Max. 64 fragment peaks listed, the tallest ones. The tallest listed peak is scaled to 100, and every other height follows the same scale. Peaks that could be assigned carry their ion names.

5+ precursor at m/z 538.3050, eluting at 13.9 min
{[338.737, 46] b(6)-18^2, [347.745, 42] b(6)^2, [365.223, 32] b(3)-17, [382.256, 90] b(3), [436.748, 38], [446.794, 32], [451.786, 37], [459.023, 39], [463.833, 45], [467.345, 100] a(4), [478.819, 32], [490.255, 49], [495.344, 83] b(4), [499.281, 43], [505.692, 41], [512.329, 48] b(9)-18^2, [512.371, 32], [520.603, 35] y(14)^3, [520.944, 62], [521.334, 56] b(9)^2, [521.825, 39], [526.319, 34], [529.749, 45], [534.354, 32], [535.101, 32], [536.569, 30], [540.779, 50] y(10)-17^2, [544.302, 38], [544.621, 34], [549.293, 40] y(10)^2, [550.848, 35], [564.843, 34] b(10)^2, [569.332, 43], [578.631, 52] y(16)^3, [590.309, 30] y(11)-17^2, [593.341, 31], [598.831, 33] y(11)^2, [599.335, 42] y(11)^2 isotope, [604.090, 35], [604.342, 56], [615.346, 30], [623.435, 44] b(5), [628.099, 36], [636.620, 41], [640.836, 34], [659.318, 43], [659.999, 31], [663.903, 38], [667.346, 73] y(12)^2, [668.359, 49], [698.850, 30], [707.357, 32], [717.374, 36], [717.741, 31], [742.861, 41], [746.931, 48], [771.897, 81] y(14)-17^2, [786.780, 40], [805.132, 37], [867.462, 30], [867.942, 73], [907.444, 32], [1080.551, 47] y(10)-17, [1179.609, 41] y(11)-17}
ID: RPKIKAFLSSPEHVNRPINGNGKQ
Certainty: highly likely, 90%
Elemental formula: C118H195N39O33
Bonds covered: 10 of 23
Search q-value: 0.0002
Measured neutral mass: 2686.489 Da
Order not shown by the fragments: R1-K3, F7-L8, P11-E12, N15-Q24

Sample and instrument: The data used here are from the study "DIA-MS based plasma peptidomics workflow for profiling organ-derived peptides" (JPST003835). Origin (species): Mus musculus. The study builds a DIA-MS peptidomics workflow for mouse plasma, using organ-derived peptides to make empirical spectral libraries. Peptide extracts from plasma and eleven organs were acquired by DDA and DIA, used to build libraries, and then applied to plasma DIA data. The sample: material: liver; extract: endogenous peptide extract. Protease digestion: not performed. Data were collected on timsTOF HT.